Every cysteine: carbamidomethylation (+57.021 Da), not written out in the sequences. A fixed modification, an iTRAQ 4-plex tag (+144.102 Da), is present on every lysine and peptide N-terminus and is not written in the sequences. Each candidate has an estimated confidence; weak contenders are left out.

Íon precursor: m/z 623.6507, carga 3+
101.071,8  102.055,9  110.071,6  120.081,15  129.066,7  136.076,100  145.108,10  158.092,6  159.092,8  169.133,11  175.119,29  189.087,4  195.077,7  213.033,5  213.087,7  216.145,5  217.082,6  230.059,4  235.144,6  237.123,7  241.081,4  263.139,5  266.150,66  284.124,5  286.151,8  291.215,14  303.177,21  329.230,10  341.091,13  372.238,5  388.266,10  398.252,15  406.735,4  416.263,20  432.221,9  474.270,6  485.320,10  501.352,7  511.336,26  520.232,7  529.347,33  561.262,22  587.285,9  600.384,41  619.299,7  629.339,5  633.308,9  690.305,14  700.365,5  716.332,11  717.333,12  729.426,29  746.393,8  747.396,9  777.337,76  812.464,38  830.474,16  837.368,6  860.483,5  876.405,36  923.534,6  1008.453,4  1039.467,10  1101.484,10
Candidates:
1. ALSLAETYVSEEEQR | 99%
Modified residues: only the fixed ones
Calculated mass: 1867.9285 Da
Precursor mass error: +0.9 ppm
Protein match: Zinc finger, MYND domain containing 12 (Zmynd12, A2BGJ5)
Position in protein: 333-347
Organism: Mus musculus
Neutral mass: 1867.930 Da
Order not shown by the fragments: none
Fragment matches: 101.071 -> imm Q | 102.055 -> imm E | 136.076 -> imm Y | 145.108 -> intact tag | 158.092 -> y1-NH3+ | 175.119 -> y1+ | 189.087 -> internal-SE-CO | 216.145 -> b1+ | 217.082 -> internal-SE | 235.144 -> internal-YV-CO | 263.139 -> internal-YV | 286.151 -> y2-NH3+ | 303.177 -> y2+ | 329.230 -> b2+ | 388.266 -> a3+ | 398.252 -> b3-H2O+ | 416.263 -> b3+ | 432.221 -> y3+ | 501.352 -> a4+ | 511.336 -> b4-H2O+ | 529.347 -> b4+ | 561.262 -> y4+ | 600.384 -> b5+ | 690.305 -> y5+ | 729.426 -> b6+ | 777.337 -> y6+ | 812.464 -> b7-H2O+ | 830.474 -> b7+ | 876.405 -> y7+ | 1039.467 -> y8+

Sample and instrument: In terms of species, the sample is from Mus musculus. Sample details: material: sperm; itraq mix: Cmtm4 knockout and wild type. The digesting enzyme was trypsin. Mass spectrometer used: Q Exactive.